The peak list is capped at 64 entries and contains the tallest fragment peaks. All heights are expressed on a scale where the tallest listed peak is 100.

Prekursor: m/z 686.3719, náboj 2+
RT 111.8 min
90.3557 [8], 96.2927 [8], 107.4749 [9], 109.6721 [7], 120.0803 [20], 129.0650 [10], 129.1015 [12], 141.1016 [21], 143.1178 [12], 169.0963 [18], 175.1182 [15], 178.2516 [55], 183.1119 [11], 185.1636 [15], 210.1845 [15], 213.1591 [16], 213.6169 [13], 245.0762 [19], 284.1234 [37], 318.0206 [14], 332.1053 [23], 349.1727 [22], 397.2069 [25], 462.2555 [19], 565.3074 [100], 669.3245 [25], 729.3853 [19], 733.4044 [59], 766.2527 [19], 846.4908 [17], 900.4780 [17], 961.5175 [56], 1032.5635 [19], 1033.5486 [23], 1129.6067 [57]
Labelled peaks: 349.17 y3 +SDK; 462.26 y4 +I; 733.40 y7 +ASL; 846.49 y8 +I; 961.52 y9 +D; 1032.56 y10 +A; 1129.61 y11 +P; 565.31 y11++; 129.10 y1-H2O; 141.10 int(PA-CO); 169.10 int(PA); 284.12 int(PAD); 397.21 int(IPAD)
Match: [+42.0106]-SIPADIASLISDK, 99%
Modified residues: acetylation on the N-terminus | Chemical formula: C60H102N14O22 | Monoisotopic mass: 1370.7293 Da | Precursor mass error: -0.0 ppm | Backbone bonds with an ion: 7 of 12 | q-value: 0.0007 | Order not shown by the fragments: S1-I2, A7-L9, S11-K13

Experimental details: Sample details: organism: Saccharomyces cerevisiae. The protease here was trypsin. The spectra were recorded with HCD fragmentation.